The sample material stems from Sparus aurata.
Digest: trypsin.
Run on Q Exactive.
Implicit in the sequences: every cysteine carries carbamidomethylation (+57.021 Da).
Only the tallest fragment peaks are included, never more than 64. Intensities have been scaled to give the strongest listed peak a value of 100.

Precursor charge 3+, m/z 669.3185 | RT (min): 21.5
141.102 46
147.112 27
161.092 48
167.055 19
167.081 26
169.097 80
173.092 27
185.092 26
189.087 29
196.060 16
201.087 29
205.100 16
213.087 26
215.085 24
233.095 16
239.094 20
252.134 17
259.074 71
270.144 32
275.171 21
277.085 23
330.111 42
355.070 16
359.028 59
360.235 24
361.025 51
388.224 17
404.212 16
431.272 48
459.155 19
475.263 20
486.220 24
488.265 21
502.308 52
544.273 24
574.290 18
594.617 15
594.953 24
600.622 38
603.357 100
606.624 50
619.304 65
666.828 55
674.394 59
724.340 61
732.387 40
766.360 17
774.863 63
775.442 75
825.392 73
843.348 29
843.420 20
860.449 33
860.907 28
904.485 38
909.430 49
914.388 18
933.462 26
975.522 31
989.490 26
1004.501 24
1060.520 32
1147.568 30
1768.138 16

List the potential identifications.
TSPATTDGGAGDAETATAAGRK, confident, 99%

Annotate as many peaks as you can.
141.10: internal PA-CO, 147.11: y1, 161.09: a2, 167.08: internal SP-H2O, 169.10: internal PA, 173.09: internal AT, 185.09: internal SP, 189.09: b2, 201.09: internal AE, 252.13: internal PAT-H2O, 270.14: internal PAT, 360.24: y3, 388.22: y8^2+, 431.27: y4, 486.22: internal PATTD, 488.27: y10^2+, 502.31: y5, 574.29: y12^2+, 603.36: y6, 606.62: y20^3+, 666.83: y15^2+, 674.39: y7, 724.34: y16^2+, 774.86: y17^2+, 775.44: y8, 825.39: y18^2+, 860.91: y19^2+, 904.49: y9, 909.43: y20^2+, 975.52: y10, 1147.57: y12